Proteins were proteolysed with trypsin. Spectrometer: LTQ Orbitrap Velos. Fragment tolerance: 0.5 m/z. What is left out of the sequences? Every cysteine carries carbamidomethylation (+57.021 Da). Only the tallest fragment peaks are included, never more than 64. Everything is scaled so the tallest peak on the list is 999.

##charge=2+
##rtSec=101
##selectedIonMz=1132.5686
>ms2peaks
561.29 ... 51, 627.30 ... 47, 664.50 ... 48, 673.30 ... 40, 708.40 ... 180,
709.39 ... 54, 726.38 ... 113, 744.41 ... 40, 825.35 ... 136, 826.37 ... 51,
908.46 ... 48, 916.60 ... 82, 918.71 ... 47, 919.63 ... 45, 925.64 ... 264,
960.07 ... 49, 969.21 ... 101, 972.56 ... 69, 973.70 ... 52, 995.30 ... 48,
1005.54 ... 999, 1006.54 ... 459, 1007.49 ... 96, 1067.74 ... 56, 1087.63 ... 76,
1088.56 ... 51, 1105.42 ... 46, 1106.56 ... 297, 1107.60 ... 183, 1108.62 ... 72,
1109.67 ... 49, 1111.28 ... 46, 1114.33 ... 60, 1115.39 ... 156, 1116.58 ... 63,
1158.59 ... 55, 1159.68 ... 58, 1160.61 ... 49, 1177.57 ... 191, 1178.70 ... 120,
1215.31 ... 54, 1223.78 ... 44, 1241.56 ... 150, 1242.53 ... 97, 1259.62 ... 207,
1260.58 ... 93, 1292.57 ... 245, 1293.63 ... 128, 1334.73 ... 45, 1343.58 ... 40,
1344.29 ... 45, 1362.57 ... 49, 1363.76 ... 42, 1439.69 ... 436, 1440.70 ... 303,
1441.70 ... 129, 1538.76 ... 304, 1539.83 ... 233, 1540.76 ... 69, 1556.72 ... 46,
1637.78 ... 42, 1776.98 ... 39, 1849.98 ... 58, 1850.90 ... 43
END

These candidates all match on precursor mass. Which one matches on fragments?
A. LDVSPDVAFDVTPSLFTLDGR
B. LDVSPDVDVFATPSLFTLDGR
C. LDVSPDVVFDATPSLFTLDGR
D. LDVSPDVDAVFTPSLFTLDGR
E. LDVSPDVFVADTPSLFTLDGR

Candidate C.

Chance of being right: 0.99
Interpreted peaks: y5+ = 561.29; y8+ = 908.46; y9+ = 1005.54; y10+ = 1106.56; y11+ = 1177.57; y12+ = 1292.57; y13+ = 1439.69; y14+ = 1538.76; y15+ = 1637.78; y17+ = 1849.98; y17++ = 925.64; y18++ = 969.21; b6+ = 627.30; b7+ = 726.38; b8+ = 825.35; b9+ = 972.56; b10+ = 1087.63; b11+ = 1158.59; b12+ = 1259.62; b15+ = 1556.72; y11-H2O+ = 1159.68; y17-H2O++ = 916.60; b12-H2O+ = 1241.56; a17+ = 1776.98; y6+ or b7-H2O+ = 708.40; b8+ iso1 = 826.37; b9+ iso1 = 973.70; y9+ iso1 = 1006.54; y10+ iso1 = 1107.60; y11+ iso1 = 1178.70; b12-H2O+ iso1 = 1242.53; b12+ iso1 = 1260.58; y12+ iso1 = 1293.63; y13+ iso1 = 1440.70; y14+ iso1 = 1539.83; y17+ iso1 = 1850.90